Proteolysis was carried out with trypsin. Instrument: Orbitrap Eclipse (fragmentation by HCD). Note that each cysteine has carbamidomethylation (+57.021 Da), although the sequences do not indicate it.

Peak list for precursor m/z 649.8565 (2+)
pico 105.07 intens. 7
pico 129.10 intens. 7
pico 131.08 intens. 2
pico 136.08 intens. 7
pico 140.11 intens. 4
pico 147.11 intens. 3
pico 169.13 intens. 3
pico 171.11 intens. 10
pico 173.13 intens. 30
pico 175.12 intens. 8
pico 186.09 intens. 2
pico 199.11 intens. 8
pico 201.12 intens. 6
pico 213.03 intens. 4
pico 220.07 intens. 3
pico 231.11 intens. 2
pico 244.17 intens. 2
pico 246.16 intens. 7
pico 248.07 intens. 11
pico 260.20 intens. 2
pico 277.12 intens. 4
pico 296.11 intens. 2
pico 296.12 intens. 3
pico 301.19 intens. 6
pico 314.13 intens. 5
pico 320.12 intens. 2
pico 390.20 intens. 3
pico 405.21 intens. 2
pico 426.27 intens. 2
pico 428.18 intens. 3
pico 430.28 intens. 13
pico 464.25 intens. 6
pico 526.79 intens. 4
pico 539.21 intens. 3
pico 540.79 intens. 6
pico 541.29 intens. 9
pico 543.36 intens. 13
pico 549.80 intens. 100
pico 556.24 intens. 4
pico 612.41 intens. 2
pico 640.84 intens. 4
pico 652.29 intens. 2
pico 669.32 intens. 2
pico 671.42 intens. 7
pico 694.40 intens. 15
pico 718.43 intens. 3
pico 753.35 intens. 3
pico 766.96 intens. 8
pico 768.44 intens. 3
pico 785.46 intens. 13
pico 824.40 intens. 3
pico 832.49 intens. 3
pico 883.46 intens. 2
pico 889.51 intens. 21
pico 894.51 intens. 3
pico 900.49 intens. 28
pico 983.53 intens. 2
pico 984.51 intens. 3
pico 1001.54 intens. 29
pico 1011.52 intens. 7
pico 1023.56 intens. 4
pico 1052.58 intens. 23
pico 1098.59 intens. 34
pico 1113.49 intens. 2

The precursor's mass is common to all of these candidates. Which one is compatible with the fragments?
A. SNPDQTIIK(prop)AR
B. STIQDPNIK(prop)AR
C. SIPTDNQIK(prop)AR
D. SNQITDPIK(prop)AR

Selected: C, SIPTDNQIK(prop)AR. The b and y ion matches total 4 for A, 4 for B, 11 for C and 4 for D.

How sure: high, 90%
Annotated peaks:
175.12  y(1)
246.16  y(2)
430.28  y(3)
543.36  y(4)
671.42  y(5)
785.46  y(6)
900.49  y(7)
1001.54  y(8)
1098.59  y(9)
549.80  y(9)^2+
201.12  b(2)
768.44  y(6)-NH3
883.46  y(7)-NH3
983.53  y(8)-H2O
984.51  y(8)-NH3
540.79  y(9)-H2O^2+
541.29  y(9)-NH3^2+
173.13  a(2)
171.11  PT-CO internal
199.11  PT internal
296.12  PTD-H2O internal
314.13  PTD internal
426.27  QIK(prop) internal
428.18  PTDN internal
556.24  PTDNQ internal
669.32  PTDNQI internal